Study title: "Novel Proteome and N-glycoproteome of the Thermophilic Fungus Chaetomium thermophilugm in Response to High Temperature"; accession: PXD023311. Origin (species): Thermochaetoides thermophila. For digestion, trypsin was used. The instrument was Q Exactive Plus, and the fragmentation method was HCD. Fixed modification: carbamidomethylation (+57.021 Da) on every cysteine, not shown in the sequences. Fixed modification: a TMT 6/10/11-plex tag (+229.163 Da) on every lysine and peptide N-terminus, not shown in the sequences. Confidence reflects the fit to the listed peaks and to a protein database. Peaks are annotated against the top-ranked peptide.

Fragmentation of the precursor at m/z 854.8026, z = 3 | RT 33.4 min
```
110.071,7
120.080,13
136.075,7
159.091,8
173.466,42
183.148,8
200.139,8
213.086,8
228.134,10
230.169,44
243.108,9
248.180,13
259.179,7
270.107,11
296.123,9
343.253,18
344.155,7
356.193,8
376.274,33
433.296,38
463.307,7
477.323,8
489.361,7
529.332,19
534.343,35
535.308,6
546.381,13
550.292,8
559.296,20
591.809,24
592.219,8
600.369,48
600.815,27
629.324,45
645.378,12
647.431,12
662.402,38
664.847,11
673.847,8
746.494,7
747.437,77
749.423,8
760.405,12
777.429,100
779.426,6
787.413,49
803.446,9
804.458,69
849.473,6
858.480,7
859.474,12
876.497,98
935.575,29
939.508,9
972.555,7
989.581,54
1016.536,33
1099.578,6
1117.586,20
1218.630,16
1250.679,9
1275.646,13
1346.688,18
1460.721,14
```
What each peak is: no assignments
Ranking: none found
Precursor neutral mass: 2561.386 Da